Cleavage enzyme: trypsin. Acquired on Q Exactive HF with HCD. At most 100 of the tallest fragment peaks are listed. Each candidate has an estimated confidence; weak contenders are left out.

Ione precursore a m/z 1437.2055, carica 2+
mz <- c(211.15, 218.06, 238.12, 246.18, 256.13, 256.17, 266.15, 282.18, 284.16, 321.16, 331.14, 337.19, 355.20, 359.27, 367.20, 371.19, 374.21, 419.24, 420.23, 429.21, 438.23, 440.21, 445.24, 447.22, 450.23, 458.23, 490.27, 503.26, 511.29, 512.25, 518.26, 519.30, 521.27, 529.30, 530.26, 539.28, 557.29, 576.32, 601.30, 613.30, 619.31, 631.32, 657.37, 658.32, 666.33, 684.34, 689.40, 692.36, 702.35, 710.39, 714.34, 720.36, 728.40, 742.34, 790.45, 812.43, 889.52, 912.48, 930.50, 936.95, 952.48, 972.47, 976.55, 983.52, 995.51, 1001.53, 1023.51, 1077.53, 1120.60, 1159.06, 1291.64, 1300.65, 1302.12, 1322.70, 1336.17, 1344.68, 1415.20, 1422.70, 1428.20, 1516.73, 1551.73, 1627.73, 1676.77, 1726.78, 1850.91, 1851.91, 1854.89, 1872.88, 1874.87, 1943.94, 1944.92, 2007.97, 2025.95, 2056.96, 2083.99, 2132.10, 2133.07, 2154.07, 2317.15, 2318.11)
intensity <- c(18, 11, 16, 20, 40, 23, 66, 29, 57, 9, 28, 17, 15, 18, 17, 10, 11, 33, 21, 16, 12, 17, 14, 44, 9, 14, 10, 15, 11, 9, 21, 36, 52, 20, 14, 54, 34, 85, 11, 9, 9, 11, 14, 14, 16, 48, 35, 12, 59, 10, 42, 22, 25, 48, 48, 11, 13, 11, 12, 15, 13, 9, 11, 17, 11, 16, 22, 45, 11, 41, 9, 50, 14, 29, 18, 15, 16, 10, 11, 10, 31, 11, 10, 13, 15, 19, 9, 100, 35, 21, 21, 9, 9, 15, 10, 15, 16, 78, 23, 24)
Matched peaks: y2 (246.18), y3 (359.27), y4 (519.30), y5 (576.32), y6 (689.40), y7 (790.45), y8 (889.52), y9 (976.55), y11 (1120.60), y13 (1322.70), y15 (1516.73), y16 (1676.77), y18 (1872.88), y18(2+) (936.95), y19 (1943.94), y19(2+) (972.47), y21 (2154.07), y21(2+) (1077.53), y22 (2317.15), y22(2+) (1159.06), y25(2+) (1300.65), y26(2+) (1336.17), b4 (371.19), b5 (458.23), b6 (557.29), b7 (720.36), b9 (930.50), b10 (1001.53), b15 (1551.73), b21 (2083.99), y18-H2O (1854.89), y25-H2O(2+) (1291.64), b3-H2O (256.13), b5-H2O (440.21), b6-H2O (539.28), b7-H2O (702.35), b9-H2O (912.48), b10-H2O (983.52), a6 (529.30), a7 (692.36), precursor-H2O(2+) (1428.20), int(PL) (211.15), int(C[+57.0215]G) (218.06), int(PSV-H2O) (266.15), int(PLA) (282.18), int(PSV) (284.16), int(LGC[+57.0215]) (331.14), int(APSV) (355.20), int(YPL) (374.21), int(YPLA) (445.24), int(PSVY) (447.22), int(PSVYPL) (657.37)
Leading candidate: TTAPSVYPLAPVC[+57.0215]GDTTGSSVTLGC[+57.0215]LVK plus a sodium ion in place of a proton (+21.982 Da), site not determined, 90%
Measured neutral mass: 2872.396 Da